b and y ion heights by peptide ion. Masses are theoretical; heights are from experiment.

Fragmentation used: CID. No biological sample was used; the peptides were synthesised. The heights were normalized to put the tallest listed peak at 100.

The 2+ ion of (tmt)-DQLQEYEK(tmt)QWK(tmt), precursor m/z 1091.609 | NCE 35
345.197 = 15.0 "b1"
376.276 = 13.0 "y1"
473.256 = 12.0 "b2"
562.355 = 19.0 "y2"
586.340 = 12.0 "b3"
670.392 = 6.0 "y6²⁺"
690.414 = 11.0 "y3"
714.398 = 16.0 "b4"
734.914 = 6.0 "y7²⁺"
746.906 = 3.0 "b8²⁺"
798.943 = 7.0 "y8²⁺"
810.935 = 16.0 "b9²⁺"
843.441 = 30.0 "b5"
855.485 = 8.0 "y9²⁺"
903.975 = 19.0 "b10²⁺"
919.514 = 100.0 "y10²⁺"
1006.504 = 16.0 "b6"
1047.672 = 42.0 "y4"
1135.547 = 29.0 "b7"
1176.714 = 20.0 "y5"
1339.777 = 35.0 "y6"
1468.820 = 15.0 "y7"
1492.805 = 17.0 "b8"
1596.879 = 15.0 "y8"
1620.863 = 18.0 "b9"
1709.963 = 9.0 "y9"
1806.943 = 12.0 "b10"
1838.021 = 10.0 "y10"

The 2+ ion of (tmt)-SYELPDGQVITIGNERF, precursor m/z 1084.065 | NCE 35
317.202 = 1.0 "b1"
322.187 = 2.0 "y2"
451.230 = 1.0 "y3"
475.259 = 2.0 "y8²⁺"
480.266 = 8.0 "b2"
524.793 = 1.0 "y9²⁺"
565.273 = 1.0 "y4"
609.308 = 49.0 "b3"
622.294 = 11.0 "y5"
674.846 = 4.0 "y12²⁺"
722.392 = 44.0 "b4"
723.373 = 14.0 "y13²⁺"
735.378 = 5.0 "y6"
779.915 = 4.0 "y14²⁺"
819.445 = 7.0 "b5"
836.426 = 22.0 "y7"
844.436 = 5.0 "y15²⁺"
925.968 = 5.0 "y16²⁺"
934.472 = 82.0 "b6"
949.510 = 11.0 "y8"
991.493 = 8.0 "b7"
1001.526 = 82.0 "b16²⁺"
1048.579 = 17.0 "y9"
1119.552 = 9.0 "b8"
1176.637 = 2.0 "y10"
1218.620 = 12.0 "b9"
1233.659 = 100.0 "y11"
1331.704 = 12.0 "b10"
1348.686 = 4.0 "y12"
1432.752 = 2.0 "b11"
1445.738 = 57.0 "y13"
1545.836 = 4.0 "b12"
1558.822 = 17.0 "y14"
1602.858 = 3.0 "b13"
1687.865 = 3.0 "y15"
1845.943 = 3.0 "b15"
1850.928 = 2.0 "y16"

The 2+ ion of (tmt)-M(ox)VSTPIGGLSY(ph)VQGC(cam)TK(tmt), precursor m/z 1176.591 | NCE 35
376.276 = 20.0 "y1"
377.206 = 12.0 "b1"
476.274 = 21.0 "b2"
477.323 = 14.0 "y2"
563.306 = 11.0 "b3"
626.286 = 3.0 "y8²⁺"
637.354 = 9.0 "y3"
664.354 = 50.0 "b4"
694.376 = 46.0 "y4"
711.339 = 1.0 "y10²⁺"
739.849 = 2.0 "y11²⁺"
761.406 = 6.0 "b5"
796.391 = 2.0 "y12²⁺"
822.434 = 35.0 "y5"
844.918 = 6.0 "y13²⁺"
874.491 = 39.0 "b6"
895.441 = 7.0 "y14²⁺"
921.503 = 38.0 "y6"
931.512 = 16.0 "b7"
988.534 = 16.0 "b8"
1101.618 = 37.0 "b9"
1164.532 = 6.0 "y7"
1188.650 = 6.0 "b10"
1251.564 = 37.0 "y8"
1364.648 = 15.0 "y9"
1421.670 = 25.0 "y10"
1431.679 = 9.0 "b11"
1478.691 = 77.0 "y11"
1530.748 = 17.0 "b12"
1591.775 = 14.0 "y12"
1658.806 = 17.0 "b13"
1688.828 = 100.0 "y13"
1715.828 = 4.0 "b14"
1789.876 = 15.0 "y14"
1875.858 = 3.0 "b15"
1876.908 = 26.0 "y15"
1975.976 = 11.0 "y16"
1976.906 = 14.0 "b16"

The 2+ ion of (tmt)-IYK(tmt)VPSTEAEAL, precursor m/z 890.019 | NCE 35
343.254 = 3.0 "b1"
506.318 = 2.0 "b2"
573.868 = 2.0 "b6²⁺"
624.392 = 3.0 "b7²⁺"
688.913 = 32.0 "b8²⁺"
724.432 = 28.0 "b9²⁺"
788.953 = 100.0 "b10²⁺"
817.394 = 10.0 "y8"
824.472 = 66.0 "b11²⁺"
863.576 = 10.0 "b3"
916.462 = 1.0 "y9"
962.644 = 21.0 "b4"
1146.729 = 1.0 "b6"
1273.720 = 2.0 "y10"
1376.819 = 1.0 "b8"
1436.783 = 5.0 "y11"
1447.856 = 1.0 "b9"

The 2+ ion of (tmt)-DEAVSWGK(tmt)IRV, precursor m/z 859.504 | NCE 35
274.187 = 1.1 "y2"
345.197 = 30.0 "b1"
387.271 = 2.2 "y3"
474.240 = 21.1 "b2"
494.319 = 2.2 "y6²⁺"
537.835 = 3.3 "y7²⁺"
545.277 = 21.1 "b3"
622.887 = 15.6 "y9²⁺"
644.345 = 22.2 "b4"
666.372 = 11.1 "b8²⁺"
687.409 = 74.5 "y10²⁺"
722.914 = 6.7 "b9²⁺"
731.377 = 13.3 "b5"
744.529 = 7.8 "y4"
800.964 = 10.0 "b10²⁺"
801.551 = 100.0 "y5"
917.457 = 3.3 "b6"
974.478 = 1.1 "b7"
987.630 = 8.9 "y6"
1074.662 = 14.4 "y7"
1173.731 = 3.3 "y8"
1244.768 = 7.8 "y9"
1331.736 = 1.1 "b8"
1373.810 = 3.3 "y10"
1444.820 = 1.1 "b9"

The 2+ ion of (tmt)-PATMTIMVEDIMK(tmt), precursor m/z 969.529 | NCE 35
327.223 = 2.0 "b1"
376.276 = 94.1 "y1"
398.260 = 17.7 "b2"
482.273 = 7.8 "y6²⁺"
499.308 = 33.3 "b3"
507.316 = 35.3 "y2"
547.793 = 5.9 "y7²⁺"
604.335 = 7.8 "y8²⁺"
620.400 = 100.0 "y3"
630.348 = 31.4 "b4"
654.859 = 45.1 "y9²⁺"
720.379 = 17.7 "y10²⁺"
731.396 = 49.0 "b5"
735.427 = 41.2 "y4"
770.903 = 21.6 "y11²⁺"
806.422 = 19.6 "y12²⁺"
844.480 = 56.9 "b6"
864.470 = 54.9 "y5"
975.520 = 37.3 "b7"
1074.589 = 29.4 "b8"
1094.579 = 45.1 "y7"
1203.631 = 19.6 "b9"
1207.663 = 23.5 "y8"
1308.710 = 33.3 "y9"
1318.658 = 58.8 "b10"
1431.742 = 13.7 "b11"
1439.751 = 11.8 "y10"
1540.799 = 11.8 "y11"
1562.783 = 21.6 "b12"
1611.836 = 5.9 "y12"

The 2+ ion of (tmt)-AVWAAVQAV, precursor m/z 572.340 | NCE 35
317.182 = 30.0 "y3"
416.250 = 10.0 "y4"
487.287 = 10.0 "y5"
558.325 = 50.0 "y6"
657.392 = 10.0 "b4"
728.429 = 50.0 "b5"
827.498 = 100.0 "b6"
955.556 = 30.0 "b7"

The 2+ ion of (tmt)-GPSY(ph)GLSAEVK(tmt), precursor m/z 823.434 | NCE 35
287.192 = 29.0 "b1"
376.276 = 100.0 "y1"
384.244 = 4.0 "b2"
471.276 = 6.0 "b3"
475.344 = 85.0 "y2"
588.299 = 3.0 "y8²⁺"
604.387 = 24.0 "y3"
631.815 = 4.0 "y9²⁺"
675.424 = 43.0 "y4"
680.342 = 23.0 "y10²⁺"
714.306 = 10.0 "b4"
762.456 = 46.0 "y5"
771.328 = 13.0 "b5"
875.540 = 12.0 "y6"
884.412 = 42.0 "b6"
932.561 = 41.0 "y7"
971.444 = 7.0 "b7"
1042.481 = 12.0 "b8"
1171.523 = 80.0 "b9"
1175.591 = 8.0 "y8"
1262.623 = 10.0 "y9"
1270.592 = 68.0 "b10"
1359.676 = 36.0 "y10"

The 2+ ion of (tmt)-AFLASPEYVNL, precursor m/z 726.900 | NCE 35
246.145 = 19.4 "y2"
301.207 = 3.0 "b1"
345.213 = 14.9 "y3"
448.276 = 9.0 "b2"
508.277 = 9.0 "y4"
561.360 = 14.9 "b3"
632.397 = 64.2 "b4"
637.319 = 9.0 "y5"
719.429 = 100.0 "b5"
734.372 = 14.9 "y6"
816.482 = 6.0 "b6"
821.404 = 23.9 "y7"
892.441 = 14.9 "y8"
945.524 = 41.8 "b7"
1005.525 = 4.5 "y9"
1108.588 = 34.3 "b8"
1152.594 = 4.5 "y10"
1207.656 = 76.1 "b9"

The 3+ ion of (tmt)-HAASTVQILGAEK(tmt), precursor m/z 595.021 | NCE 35
373.734 = 5.0 "y5²⁺"
376.276 = 37.0 "y1"
398.729 = 2.0 "b6²⁺"
430.276 = 2.0 "y6²⁺"
462.759 = 54.0 "b7²⁺"
494.305 = 5.0 "y7²⁺"
505.318 = 47.0 "y2"
509.303 = 3.0 "b3"
519.301 = 80.0 "b8²⁺"
543.840 = 2.0 "y8²⁺"
575.843 = 99.0 "b9²⁺"
576.355 = 100.0 "y3"
604.353 = 39.0 "b10²⁺"
633.377 = 89.0 "y4"
639.872 = 78.0 "b11²⁺"
697.383 = 1.0 "b5"
704.393 = 73.0 "b12²⁺"
746.461 = 17.0 "y5"
796.451 = 4.0 "b6"
859.545 = 2.0 "y6"
924.510 = 1.0 "b7"
987.604 = 2.0 "y7"
1037.594 = 2.0 "b8"

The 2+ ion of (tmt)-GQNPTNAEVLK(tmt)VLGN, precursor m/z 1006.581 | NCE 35
415.250 = 5.6 "b2"
529.293 = 25.3 "b3"
727.394 = 5.6 "b5"
742.438 = 7.0 "y12²⁺"
759.493 = 8.5 "y5"
799.459 = 2.8 "y13²⁺"
805.967 = 14.1 "b11²⁺"
841.437 = 23.9 "b6"
855.501 = 100.0 "b12²⁺"
863.488 = 1.4 "y14²⁺"
872.577 = 8.5 "y6"
912.474 = 84.5 "b7"
940.554 = 46.5 "b14²⁺"
971.645 = 12.7 "y7"
1041.516 = 11.3 "b8"
1100.688 = 5.6 "y8"
1140.585 = 8.5 "b9"
1171.725 = 5.6 "y9"
1253.669 = 7.0 "b10"
1285.768 = 2.8 "y10"
1386.815 = 1.4 "y11"
1483.868 = 4.2 "y12"
1709.995 = 1.4 "b12"

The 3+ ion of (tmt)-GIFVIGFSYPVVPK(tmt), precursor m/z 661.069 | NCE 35
237.168 = 2.0 "y2²⁺"
287.192 = 2.0 "b1"
376.276 = 9.0 "y1"
384.763 = 58.0 "y5²⁺"
466.294 = 7.0 "y6²⁺"
473.328 = 100.0 "y2"
509.810 = 2.0 "y7²⁺"
572.397 = 14.0 "y3"
583.345 = 2.0 "y8²⁺"
611.855 = 3.0 "y9²⁺"
646.413 = 10.0 "b4"
671.465 = 5.0 "y4"
759.497 = 7.0 "b5"
768.518 = 86.0 "y5"
816.518 = 7.0 "b6"
848.008 = 1.0 "y13²⁺"
931.581 = 2.0 "y6"
963.586 = 4.0 "b7"
1050.619 = 9.0 "b8"
1213.682 = 27.0 "b9"

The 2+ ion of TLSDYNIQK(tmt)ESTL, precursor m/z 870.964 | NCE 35
417.198 = 2.0 "b4"
449.224 = 4.0 "y4"
580.261 = 4.0 "b5"
581.337 = 3.0 "y8²⁺"
646.856 = 7.0 "b9²⁺"
662.869 = 2.0 "y9²⁺"
694.304 = 9.0 "b6"
711.377 = 35.0 "b10²⁺"
720.383 = 3.0 "y10²⁺"
754.893 = 25.0 "b11²⁺"
763.899 = 24.0 "y11²⁺"
805.417 = 44.0 "b12²⁺"
806.482 = 43.0 "y5"
807.388 = 100.0 "b7"
934.541 = 41.0 "y6"
935.447 = 28.0 "b8"
1047.625 = 12.0 "y7"
1161.668 = 14.0 "y8"
1292.705 = 12.0 "b9"
1324.731 = 3.0 "y9"
1421.747 = 4.0 "b10"
1439.758 = 2.0 "y10"
1508.779 = 2.0 "b11"
1526.790 = 1.0 "y11"

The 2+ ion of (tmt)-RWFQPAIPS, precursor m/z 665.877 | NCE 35
203.103 = 6.0 "y2"
316.187 = 1.0 "y3"
424.242 = 2.0 "b4²⁺"
472.769 = 2.0 "b5²⁺"
484.277 = 2.0 "y5"
508.287 = 50.0 "b6²⁺"
564.829 = 100.0 "b7²⁺"
572.351 = 5.0 "b2"
613.356 = 7.0 "b8²⁺"
719.419 = 1.0 "b3"
847.478 = 7.0 "b4"
1015.568 = 7.0 "b6"
1128.652 = 30.0 "b7"